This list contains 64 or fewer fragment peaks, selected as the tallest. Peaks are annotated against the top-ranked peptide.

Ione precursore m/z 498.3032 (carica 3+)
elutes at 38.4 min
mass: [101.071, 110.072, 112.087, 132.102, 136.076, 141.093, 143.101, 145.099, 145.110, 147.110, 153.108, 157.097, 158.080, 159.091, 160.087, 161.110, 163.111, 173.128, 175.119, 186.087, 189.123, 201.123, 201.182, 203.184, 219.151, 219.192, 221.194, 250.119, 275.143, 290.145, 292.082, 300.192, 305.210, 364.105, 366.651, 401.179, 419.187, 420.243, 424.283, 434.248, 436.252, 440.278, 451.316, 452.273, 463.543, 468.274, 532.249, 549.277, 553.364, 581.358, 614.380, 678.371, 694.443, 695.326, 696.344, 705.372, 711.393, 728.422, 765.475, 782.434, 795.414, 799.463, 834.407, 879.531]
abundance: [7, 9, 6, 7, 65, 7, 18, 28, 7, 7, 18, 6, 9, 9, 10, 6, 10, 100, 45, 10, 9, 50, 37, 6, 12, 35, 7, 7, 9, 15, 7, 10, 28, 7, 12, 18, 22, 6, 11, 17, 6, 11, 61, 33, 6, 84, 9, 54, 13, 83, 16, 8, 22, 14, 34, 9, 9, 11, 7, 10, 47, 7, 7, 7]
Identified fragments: 451.316: y1; 614.380: y2; 728.422: y3; 799.463: y4; 468.274: b1; 581.358: b2; 694.443: b3; 765.475: b4; 879.531: b5; 711.393: y3-NH3; 782.434: y4-NH3; 440.278: a1; 553.364: a2; 136.076: Imm-Y; 305.210: cleaved tag
Leading candidate: (itraq8)-YILANYK(itraq8)
Estimated confidence: toss-up, 50%
Lower-ranked matches: (itraq8)-YIIANYK(itraq8) [toss-up, 50%]
Measured neutral mass: 1491.888 Da

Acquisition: The sample derives from Penaeus vannamei. Experimental condition: material: hepatopancreas; treatment: white spot syndrome virus infection; time: 12 h post infection. Digestion: trypsin. Instrument for these spectra: Q Exactive HF.